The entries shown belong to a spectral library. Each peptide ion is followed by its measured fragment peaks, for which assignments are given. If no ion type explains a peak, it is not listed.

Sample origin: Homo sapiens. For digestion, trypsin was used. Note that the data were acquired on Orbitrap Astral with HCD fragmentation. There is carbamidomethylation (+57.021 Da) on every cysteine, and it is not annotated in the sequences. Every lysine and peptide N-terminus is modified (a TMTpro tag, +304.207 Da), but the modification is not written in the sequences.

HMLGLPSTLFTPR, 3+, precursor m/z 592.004
<110.072, 44> [imm H],
<120.080, 98> [imm F],
<175.118, 57> [y(1)],
<221.639, 169> [b(1)²⁺],
<255.145, 126> [y(2)-NH3],
<268.131, 104> [int. PST-H2O],
<272.173, 44> [y(2)],
<286.138, 38> [int. PST],
<287.159, 293> [b(2)²⁺],
<343.701, 50> [b(3)²⁺],
<363.208, 75> [b(4)-H2O²⁺],
<372.214, 397> [b(4)²⁺],
<399.222, 204> [int. LPST],
<442.274, 500> [b(1)],
<520.286, 255> [y(4)],
<573.314, 273> [b(2)],
<633.376, 109> [y(5)],
<658.404, 53> [a(3)],
<686.393, 123> [b(3)],
<734.424, 106> [y(6)],
<743.417, 262> [b(4)],
<821.453, 140> [y(7)],
<918.508, 1000> [y(8)],
<1070.598, 47> [y(10)-H2O]
Confidence: 99%

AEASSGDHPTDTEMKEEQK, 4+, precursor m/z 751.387
<110.071, 1000> [imm H],
<376.256, 90> [b(1)],
<451.319, 121> [y(1)],
<505.292, 81> [b(2)],
<530.251, 175> [b(8)²⁺],
<576.331, 145> [b(3)],
<686.813, 107> [b(11)²⁺],
<700.912, 84> [y(6)²⁺],
<708.423, 80> [y(3)],
<806.933, 64> [y(8)-H2O²⁺],
<808.719, 77> [b(17)³⁺],
<815.947, 235> [y(8)²⁺],
<819.460, 83> [y(4)-H2O],
<837.462, 101> [y(4)],
<922.442, 623> [b(7)],
<1162.071, 89> [y(15)-NH3²⁺]
Confidence: 99%

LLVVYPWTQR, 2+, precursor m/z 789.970
<136.075, 347> [imm Y],
<157.109, 84> [y(1)-H2O],
<158.092, 143> [y(1)-NH3],
<175.119, 585> [y(1)],
<303.178, 146> [y(2)],
<305.216, 137> [whole tag],
<385.187, 201> [int. PWT],
<387.197, 189> [y(3)-NH3],
<390.301, 243> [a(1)],
<404.223, 190> [y(3)],
<418.298, 1000> [b(1)],
<531.384, 415> [b(2)],
<630.453, 913> [b(3)],
<670.328, 584> [y(5)-NH3],
<687.355, 470> [y(5)],
<729.518, 540> [b(4)],
<833.396, 243> [y(6)-NH3],
<850.434, 335> [y(6)],
<864.585, 158> [a(5)],
<892.585, 240> [b(5)],
<949.491, 463> [y(7)],
<1048.565, 350> [y(8)],
<1161.635, 170> [y(9)]
Confidence: 99%